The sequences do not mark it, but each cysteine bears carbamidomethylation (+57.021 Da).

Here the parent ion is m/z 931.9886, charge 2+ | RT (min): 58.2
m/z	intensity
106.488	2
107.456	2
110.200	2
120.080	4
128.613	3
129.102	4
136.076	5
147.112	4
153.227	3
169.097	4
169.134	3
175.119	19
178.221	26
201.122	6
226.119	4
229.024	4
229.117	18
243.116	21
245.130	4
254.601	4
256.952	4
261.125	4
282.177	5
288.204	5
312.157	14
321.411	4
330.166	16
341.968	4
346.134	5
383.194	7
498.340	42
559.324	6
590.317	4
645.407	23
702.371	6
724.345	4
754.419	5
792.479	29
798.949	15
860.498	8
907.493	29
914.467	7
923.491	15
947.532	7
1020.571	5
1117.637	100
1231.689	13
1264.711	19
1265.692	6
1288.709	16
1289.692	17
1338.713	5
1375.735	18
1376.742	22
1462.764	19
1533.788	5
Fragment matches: 175.12 (y1 +R), 288.20 (y2 +L), 498.34 (y4 +PI), 645.41 (y5 +F), 792.48 (y6 +F), 907.49 (y7 +D), 1020.57 (y8 +L), 1117.64 (y9 +P), 559.32 (y9^2), 1231.69 (y10 +N), 1288.71 (y11 +G), 1375.74 (y12 +S), 1462.76 (y13 +S), 1533.79 (y14 +A), 229.12 (b2 +VE), 330.17 (b3 +T), 312.16 (b3-18), 383.19 (b4-18), 201.12 (a2), 245.13 (FP internal), 346.13 (SSGN internal), 120.08 (imm F), 1289.69 (y11+i), 1376.74 (y12+i)
Interpretation: VETASSGNPLDFFPILR, 99%
Modifications: none; Monoisotopic mass: 1861.9574 Da; Intensity explained: 67%; Cleavages seen: 14 of 16; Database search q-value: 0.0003; Measured neutral mass: 1861.963 Da; Peptide ends: one end was not made by the enzyme

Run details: Experimental condition: run type: standard; material: synthetic tryptic peptide pool. Instrument: Orbitrap Fusion ETD (fragmentation by HCD). Material: synthetic peptides.